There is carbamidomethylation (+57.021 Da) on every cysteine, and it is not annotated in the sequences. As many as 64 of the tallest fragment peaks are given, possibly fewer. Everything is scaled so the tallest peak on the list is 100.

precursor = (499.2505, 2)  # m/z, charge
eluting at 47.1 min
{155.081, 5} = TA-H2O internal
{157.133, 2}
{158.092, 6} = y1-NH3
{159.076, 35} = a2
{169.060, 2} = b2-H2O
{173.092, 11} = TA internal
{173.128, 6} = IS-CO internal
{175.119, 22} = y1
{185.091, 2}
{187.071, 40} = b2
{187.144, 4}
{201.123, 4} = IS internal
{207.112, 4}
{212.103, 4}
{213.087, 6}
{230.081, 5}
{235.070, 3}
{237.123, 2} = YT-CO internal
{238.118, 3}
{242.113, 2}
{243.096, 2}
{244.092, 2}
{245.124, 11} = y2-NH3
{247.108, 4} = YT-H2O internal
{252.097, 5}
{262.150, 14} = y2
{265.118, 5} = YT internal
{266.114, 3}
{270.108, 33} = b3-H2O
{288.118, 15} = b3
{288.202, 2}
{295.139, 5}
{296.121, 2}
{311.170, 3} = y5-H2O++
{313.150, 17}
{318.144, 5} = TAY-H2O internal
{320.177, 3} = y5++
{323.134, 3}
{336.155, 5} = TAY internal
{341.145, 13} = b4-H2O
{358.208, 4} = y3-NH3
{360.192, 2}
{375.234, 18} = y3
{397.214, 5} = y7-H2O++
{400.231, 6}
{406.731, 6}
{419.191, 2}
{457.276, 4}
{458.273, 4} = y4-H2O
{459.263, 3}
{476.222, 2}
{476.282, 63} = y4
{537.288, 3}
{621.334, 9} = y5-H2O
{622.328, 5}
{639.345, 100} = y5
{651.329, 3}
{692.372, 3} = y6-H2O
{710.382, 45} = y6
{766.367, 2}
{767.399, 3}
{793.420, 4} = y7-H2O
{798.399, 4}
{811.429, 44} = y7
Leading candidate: GETAYTISR
How sure: 0.99
Could also be: -
Theoretical neutral mass: 996.4876 Da
Error: -1.2 ppm
Protein: LysM domain/M23/M37 peptidase (SPO2686, Q5LQ10)
Protein positions: 176-184

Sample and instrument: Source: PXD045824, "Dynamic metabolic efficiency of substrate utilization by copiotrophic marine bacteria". The study covers Alteromonas macleodii and Ruegeria pomeroyi DSS-3. The sample: strain: DSS-3; material: cells; medium: acetate. Protease used: trypsin. Instrument for these spectra: Orbitrap Fusion.